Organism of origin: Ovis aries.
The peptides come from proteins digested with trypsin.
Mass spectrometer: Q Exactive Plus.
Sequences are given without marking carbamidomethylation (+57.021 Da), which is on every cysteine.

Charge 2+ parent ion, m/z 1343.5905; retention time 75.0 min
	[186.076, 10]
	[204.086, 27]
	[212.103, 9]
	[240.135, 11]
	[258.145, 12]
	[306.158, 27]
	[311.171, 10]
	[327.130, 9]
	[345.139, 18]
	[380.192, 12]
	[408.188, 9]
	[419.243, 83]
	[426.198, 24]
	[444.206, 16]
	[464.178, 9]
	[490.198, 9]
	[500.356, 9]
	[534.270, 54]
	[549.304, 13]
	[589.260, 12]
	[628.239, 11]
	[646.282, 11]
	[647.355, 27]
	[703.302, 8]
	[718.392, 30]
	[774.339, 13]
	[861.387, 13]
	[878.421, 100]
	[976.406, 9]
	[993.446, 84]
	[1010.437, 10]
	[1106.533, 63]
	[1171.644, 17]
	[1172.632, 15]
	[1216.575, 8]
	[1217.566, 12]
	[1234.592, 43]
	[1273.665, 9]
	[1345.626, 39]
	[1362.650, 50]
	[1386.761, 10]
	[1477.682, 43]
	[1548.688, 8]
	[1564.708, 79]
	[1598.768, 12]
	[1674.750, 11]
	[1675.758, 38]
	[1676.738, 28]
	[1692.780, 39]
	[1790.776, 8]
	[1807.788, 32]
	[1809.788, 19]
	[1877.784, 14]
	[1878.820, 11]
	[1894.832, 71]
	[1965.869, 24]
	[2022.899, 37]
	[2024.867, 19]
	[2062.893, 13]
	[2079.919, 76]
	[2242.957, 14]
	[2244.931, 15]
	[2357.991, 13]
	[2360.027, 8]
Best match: VGTADYGGASDQSDQQLDCALDLMR (prob. 98%)
Formula: C108H172N32O44S2
Theoretical neutral mass: 2685.1647 Da
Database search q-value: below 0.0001
Measured neutral mass: 2685.166 Da
Order not shown by the fragments: V1-T3, M24-R25
Peak assignments: 878.42: y7 | 993.45: y8 | 419.24: y3 | 1564.71: y13 | 2079.92: y19 | 1894.83: y16 | 1106.53: y9 | 534.27: y4 | 1362.65: y11 | 1477.68: y12 | 1234.59: y10 | 1692.78: y14 | 1345.63: y11-NH3 | 1675.76: y14-NH3 | 2022.90: y18 | 1807.79: y15 | 718.39: y6 | 647.36: y5 | 306.16: y2 | 1965.87: y17 | 426.20: b5-H2O | 345.14: internal GTAD | 444.21: b5 | 2242.96: y20 | 1877.78: y16-NH3 | 2062.89: y19-NH3 | 774.34: b9-H2O | 2357.99: y21 | 861.39: b10-H2O | 1217.57: y10-NH3 | 258.15: b3 | 589.26: b6-H2O | 240.14: b3-H2O | 1674.75: y14-H2O | 646.28: b7-H2O | 311.17: b4-H2O | 976.41: b11-H2O | 703.30: b8-H2O | 1216.58: y10-H2O